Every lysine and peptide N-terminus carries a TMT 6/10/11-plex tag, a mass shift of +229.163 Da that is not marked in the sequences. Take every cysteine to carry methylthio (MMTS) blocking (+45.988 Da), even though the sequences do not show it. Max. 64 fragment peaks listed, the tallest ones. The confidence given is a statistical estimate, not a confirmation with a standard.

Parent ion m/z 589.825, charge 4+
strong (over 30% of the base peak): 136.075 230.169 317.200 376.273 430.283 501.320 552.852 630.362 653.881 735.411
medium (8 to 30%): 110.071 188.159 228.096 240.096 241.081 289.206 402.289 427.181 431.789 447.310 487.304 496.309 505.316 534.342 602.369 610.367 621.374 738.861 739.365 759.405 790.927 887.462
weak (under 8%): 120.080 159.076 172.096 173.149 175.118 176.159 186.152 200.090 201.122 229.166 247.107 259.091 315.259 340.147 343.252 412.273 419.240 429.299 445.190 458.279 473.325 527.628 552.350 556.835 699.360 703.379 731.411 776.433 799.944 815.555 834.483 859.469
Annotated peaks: 376.273 (y1+ +K), 505.316 (y2+ +E), 431.789 (y3++ +K), 496.309 (y4++ +E), 552.852 (y5++ +L), 610.367 (y6++ +D), 653.881 (y7++ +S), 735.411 (y8++ +Y), 317.200 (b1+ +S), 430.283 (b2+ +I), 501.320 (b3+ +A), 630.362 (b4+ +E), 759.405 (b5+ +E), 887.462 (b6+ +Q), 487.304 (y2-H2O+), 790.927 (y9-NH3++), 412.273 (b2-H2O+), 289.206 (a1+), 402.289 (a2+), 473.325 (a3+), 602.369 (a4+), 731.411 (a5+), 859.469 (a6+), 241.081 (int EE-H2O), 259.091 (int EE), 445.190 (int SDLE), 136.075 (imm Y), 230.169 (intact tag)
Interpretation: SIAEEQYSDLEKEK (prob. 0.99)
Chemical formula: C95[13C]12H173N20[15N]3O35
Theoretical neutral mass: 2355.2778 Da
Bond coverage: 13 of 13
Precursor neutral mass: 2355.271 Da
Order not shown by the fragments: none

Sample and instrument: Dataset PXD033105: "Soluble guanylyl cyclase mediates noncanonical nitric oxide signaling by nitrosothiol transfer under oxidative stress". The study's record names Mus musculus and Rattus norvegicus. Cleavage enzyme: trypsin. These spectra were measured on Q Exactive HF.